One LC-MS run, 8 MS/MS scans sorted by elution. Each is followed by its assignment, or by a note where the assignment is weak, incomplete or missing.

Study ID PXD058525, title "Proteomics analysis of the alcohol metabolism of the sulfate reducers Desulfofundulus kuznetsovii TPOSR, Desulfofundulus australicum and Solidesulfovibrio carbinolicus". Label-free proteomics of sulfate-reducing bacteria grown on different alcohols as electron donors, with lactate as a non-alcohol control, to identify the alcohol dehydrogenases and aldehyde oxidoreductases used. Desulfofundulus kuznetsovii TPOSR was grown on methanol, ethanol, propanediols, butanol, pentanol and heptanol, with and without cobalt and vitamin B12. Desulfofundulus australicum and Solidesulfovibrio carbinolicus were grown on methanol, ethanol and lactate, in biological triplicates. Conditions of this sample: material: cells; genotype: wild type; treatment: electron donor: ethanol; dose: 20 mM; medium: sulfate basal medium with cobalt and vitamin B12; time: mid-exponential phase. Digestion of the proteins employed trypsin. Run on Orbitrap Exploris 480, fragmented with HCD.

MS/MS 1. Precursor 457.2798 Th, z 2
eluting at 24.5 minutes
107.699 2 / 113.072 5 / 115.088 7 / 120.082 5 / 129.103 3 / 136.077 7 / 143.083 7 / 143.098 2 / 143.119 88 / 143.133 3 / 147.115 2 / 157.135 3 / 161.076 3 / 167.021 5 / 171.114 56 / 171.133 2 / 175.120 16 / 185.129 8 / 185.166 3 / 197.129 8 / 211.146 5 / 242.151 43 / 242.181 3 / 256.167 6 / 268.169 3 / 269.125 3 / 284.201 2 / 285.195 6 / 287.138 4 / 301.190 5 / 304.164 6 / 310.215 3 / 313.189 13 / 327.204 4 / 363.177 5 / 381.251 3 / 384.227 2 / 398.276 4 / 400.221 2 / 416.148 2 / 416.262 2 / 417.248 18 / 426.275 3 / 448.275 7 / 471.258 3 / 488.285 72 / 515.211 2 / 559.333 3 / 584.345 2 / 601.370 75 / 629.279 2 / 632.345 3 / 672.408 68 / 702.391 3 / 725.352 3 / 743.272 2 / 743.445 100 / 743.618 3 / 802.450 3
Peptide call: GLAALAIER [0.95] / GLAALALER [0.05]
The I/L forms fit the peaks equally well.
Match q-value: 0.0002
Stretches of unproven order: G1-L2
Identified fragments for the first candidate: {"743.445": "y7", "143.119": "a2", "601.370": "y5", "488.285": "y4", "672.408": "y6", "171.114": "b2", "242.151": "b3", "417.248": "y3", "175.120": "y1", "313.189": "b4", "185.129": "int LA", "448.275": "precursor-H2O++", "143.083": "int AA", "115.088": "int AA-CO", "285.195": "a4", "256.167": "int LAA", "304.164": "y2", "301.190": "y5++", "287.138": "y2-NH3", "398.276": "a5", "327.204": "int AALA", "157.135": "int LA-CO", "471.258": "y4-NH3", "426.275": "b5", "400.221": "y3-NH3", "584.345": "y5-NH3"}

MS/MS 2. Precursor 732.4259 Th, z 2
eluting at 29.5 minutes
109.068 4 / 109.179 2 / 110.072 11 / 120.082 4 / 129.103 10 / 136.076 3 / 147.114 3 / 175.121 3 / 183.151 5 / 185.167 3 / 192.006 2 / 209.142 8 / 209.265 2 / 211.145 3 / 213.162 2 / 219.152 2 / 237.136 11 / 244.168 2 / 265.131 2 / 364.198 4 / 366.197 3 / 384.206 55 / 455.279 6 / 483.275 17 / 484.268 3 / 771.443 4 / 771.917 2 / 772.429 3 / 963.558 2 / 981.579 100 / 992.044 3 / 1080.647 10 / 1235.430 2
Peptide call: FVHVPLPLVTGER [0.90]
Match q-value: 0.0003
Stretches of unproven order: F1-H3, P5-L6, P7-E12
Identified fragments: {"981.579": "y9", "384.206": "b3", "483.275": "b4", "237.136": "int VH", "110.072": "imm. H", "1080.647": "y10", "209.142": "int VH-CO", "455.279": "a4", "183.151": "int PL-CO", "771.443": "y7", "120.082": "imm. F", "185.167": "int LV-CO", "366.197": "b3-H2O", "175.121": "y1", "211.145": "int PL", "219.152": "a2", "213.162": "int LV"}

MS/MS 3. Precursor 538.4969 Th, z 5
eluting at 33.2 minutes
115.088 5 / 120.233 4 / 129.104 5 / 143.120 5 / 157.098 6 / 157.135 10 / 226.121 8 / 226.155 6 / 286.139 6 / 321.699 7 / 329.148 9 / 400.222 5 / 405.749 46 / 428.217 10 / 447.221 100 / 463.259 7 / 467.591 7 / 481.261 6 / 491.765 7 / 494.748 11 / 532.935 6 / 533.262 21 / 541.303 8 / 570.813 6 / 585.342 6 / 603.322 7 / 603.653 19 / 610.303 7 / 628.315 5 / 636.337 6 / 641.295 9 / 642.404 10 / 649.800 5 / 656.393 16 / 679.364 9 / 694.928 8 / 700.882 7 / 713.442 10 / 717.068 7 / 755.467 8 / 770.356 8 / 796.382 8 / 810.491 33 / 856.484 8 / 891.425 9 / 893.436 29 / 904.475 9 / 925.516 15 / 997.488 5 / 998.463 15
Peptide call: AADAVLLGAVGGPKWDEIDPAIRPEK [0.90]
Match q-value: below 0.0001
Stretches of unproven order: A1-A4, L7-A9, G11-I18, I22-K26
Identified fragments: {"405.749": "y7++", "810.491": "y7", "925.516": "y8", "428.217": "b5", "642.404": "y5", "713.442": "y6", "904.475": "y16++", "329.148": "b4", "541.303": "b6", "463.259": "y8++", "603.322": "y16+++", "321.699": "y5++", "636.337": "y17+++", "286.139": "int DAV", "115.088": "a2", "129.104": "y1-H2O", "400.222": "a5"}

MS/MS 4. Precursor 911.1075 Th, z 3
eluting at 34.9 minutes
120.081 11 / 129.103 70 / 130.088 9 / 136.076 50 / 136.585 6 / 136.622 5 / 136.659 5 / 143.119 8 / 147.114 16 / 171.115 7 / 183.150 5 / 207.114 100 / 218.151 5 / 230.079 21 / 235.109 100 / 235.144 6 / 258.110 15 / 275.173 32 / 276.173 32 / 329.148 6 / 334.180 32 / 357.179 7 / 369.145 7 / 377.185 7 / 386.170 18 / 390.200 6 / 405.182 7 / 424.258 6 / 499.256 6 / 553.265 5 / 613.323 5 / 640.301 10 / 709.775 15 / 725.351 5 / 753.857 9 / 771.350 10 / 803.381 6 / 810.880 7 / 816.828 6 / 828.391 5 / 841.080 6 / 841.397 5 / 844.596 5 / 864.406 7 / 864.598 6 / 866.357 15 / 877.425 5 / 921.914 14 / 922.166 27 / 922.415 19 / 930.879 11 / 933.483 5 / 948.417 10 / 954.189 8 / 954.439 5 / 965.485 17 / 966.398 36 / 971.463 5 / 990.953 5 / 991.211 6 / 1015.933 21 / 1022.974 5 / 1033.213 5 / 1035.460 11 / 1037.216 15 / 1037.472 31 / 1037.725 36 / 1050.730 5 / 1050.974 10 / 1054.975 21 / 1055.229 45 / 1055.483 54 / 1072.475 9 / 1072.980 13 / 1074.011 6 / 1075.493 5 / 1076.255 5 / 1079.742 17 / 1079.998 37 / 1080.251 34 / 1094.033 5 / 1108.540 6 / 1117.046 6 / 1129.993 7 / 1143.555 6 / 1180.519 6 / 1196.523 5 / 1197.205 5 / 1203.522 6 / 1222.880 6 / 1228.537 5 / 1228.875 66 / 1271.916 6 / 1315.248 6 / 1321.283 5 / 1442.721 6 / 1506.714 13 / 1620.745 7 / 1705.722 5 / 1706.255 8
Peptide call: DNVGISTDPIVNPNFISPHNFM(+15.99)MR [0.55] / DNVGISTDPIVNPNFISPHNFMM(+15.99)R [0.35]
The peaks do not settle the modification site.
Identified fragments for the first candidate: {"230.079": "b2", "386.170": "b4", "965.485": "y16++", "1506.714": "y12", "120.081": "imm. F", "1035.460": "y8", "948.417": "y7", "753.857": "y12++", "1620.745": "y13", "369.145": "b4-NH3", "810.880": "y13++", "329.148": "b3", "1117.046": "y19++", "499.256": "b5", "971.463": "y8-CH4SO", "933.483": "y16-CH4SO++"}

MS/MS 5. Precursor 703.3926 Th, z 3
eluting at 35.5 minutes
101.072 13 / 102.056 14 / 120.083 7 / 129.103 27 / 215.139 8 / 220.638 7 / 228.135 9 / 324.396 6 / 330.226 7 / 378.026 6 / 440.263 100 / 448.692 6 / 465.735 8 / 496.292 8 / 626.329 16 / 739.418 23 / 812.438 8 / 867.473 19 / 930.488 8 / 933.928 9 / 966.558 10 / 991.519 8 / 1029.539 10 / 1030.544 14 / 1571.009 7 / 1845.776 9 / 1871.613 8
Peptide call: EKNPVFSQVLVQLADPPAR [0.90]
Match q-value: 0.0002
Stretches of unproven order: E1-Q8, A14-D15, P16-R19
Identified fragments: {"440.263": "y4", "739.418": "y7", "867.473": "y8", "626.329": "y6", "102.056": "a1", "101.072": "imm. Q", "966.558": "y9", "1029.539": "b9", "228.135": "int QV", "930.488": "b8", "465.735": "b8++", "120.083": "imm. F", "220.638": "y4++"}

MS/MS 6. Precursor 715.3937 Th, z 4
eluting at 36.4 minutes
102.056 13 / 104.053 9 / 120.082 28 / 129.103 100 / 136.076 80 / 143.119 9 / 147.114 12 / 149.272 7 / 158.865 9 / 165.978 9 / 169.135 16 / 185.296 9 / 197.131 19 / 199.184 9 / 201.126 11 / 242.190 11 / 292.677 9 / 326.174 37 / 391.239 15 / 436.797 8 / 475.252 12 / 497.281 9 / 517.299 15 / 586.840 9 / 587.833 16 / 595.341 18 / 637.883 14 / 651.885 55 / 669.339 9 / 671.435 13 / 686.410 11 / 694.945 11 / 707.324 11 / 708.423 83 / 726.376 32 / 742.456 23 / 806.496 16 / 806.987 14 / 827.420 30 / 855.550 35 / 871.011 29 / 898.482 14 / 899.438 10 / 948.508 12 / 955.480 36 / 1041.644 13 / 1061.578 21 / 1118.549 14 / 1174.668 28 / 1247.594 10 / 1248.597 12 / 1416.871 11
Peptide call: LKPGGRPEPVTGLLPVEYGATGFMMIK [0.90]
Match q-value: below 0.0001
Stretches of unproven order: L1-K2, P3-G12, P15-V16, G19-A20, F23-M24, M25-I26
Identified fragments: {"129.103": "y1-H2O", "708.423": "b14++", "136.076": "imm. Y", "651.885": "b13++", "326.174": "int EPV", "955.480": "y9", "726.376": "y6", "827.420": "y7", "871.011": "b17++", "120.082": "imm. F", "197.131": "int PV", "595.341": "b12++", "169.135": "int PV-CO", "806.496": "b16++", "391.239": "y3", "1118.549": "y10", "102.056": "imm. E", "1248.597": "y11 13C", "147.114": "y1", "201.126": "int VT", "242.190": "b2", "1247.594": "y11", "104.053": "imm. M", "586.840": "b12-NH3++", "669.339": "y5"}

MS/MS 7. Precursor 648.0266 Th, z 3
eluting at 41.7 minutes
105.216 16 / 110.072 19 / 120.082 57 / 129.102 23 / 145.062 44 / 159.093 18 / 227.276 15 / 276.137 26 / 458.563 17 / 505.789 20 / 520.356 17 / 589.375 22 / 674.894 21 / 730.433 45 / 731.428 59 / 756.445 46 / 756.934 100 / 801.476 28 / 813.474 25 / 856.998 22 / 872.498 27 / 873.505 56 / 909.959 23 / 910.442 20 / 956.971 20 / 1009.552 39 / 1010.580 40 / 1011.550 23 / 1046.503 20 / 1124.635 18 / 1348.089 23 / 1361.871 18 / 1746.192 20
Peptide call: SGSSLFQLIHAAPLFTPR [0.90]
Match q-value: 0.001
Stretches of unproven order: S1-G2, S3-I9, P13-R18
Identified fragments: {"120.082": "imm. F", "730.433": "y6", "145.062": "b2", "1009.552": "y9", "801.476": "y7", "872.498": "y8", "110.072": "imm. H"}

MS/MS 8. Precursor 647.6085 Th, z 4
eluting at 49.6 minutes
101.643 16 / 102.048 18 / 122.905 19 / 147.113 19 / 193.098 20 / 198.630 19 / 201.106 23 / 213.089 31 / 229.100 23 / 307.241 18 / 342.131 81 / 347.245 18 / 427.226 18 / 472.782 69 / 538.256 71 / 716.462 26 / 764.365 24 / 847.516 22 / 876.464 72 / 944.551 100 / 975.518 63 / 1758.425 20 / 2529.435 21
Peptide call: GYIDKGELVPDEITIPMILETLK [0.60] / another sequence or form [0.40]
Identified fragments: {"944.551": "y8", "342.131": "int PDE", "472.782": "y8++", "975.518": "b9", "716.462": "y6", "193.098": "a2", "147.113": "y1"}